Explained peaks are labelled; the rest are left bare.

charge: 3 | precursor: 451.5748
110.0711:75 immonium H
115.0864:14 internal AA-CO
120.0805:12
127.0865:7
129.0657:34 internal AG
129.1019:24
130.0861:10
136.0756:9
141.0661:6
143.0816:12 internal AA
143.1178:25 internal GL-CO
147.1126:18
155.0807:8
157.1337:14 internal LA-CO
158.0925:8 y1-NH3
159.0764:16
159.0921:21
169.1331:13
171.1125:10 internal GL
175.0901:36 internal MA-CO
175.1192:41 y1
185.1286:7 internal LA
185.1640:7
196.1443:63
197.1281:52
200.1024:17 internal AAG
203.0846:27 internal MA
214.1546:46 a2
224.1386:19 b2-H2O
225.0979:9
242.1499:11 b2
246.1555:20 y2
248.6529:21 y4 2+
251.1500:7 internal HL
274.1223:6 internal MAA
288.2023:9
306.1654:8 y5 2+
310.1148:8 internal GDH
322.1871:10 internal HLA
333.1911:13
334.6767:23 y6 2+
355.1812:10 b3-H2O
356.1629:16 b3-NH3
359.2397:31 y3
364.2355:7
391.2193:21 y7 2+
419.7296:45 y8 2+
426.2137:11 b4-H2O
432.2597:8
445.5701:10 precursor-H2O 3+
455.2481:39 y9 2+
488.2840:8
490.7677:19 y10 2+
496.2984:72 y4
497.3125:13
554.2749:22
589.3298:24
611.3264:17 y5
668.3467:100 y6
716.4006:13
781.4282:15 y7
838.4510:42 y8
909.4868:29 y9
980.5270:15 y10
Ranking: {"QIMAAGLGDHLAR": 0.99}
Modified residues: none; Formula: C57H97N19O17S; Precursor mass error: -0.4 ppm; Cleavages seen: 11 of 12; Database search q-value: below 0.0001; Protein match: DEAH (Asp-Glu-Ala-His) box polypeptide 37 (Dhx37, Q6NZL1); Residues: 920-932; Neutral mass: 1351.703 Da

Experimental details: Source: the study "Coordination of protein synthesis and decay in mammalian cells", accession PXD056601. Species: Mus musculus. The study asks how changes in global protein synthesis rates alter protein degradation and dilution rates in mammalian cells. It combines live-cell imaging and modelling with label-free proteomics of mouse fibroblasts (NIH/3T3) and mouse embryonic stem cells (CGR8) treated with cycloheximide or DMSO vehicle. The peptides come from proteins digested with trypsin. These are HCD spectra acquired on Orbitrap Exploris 480.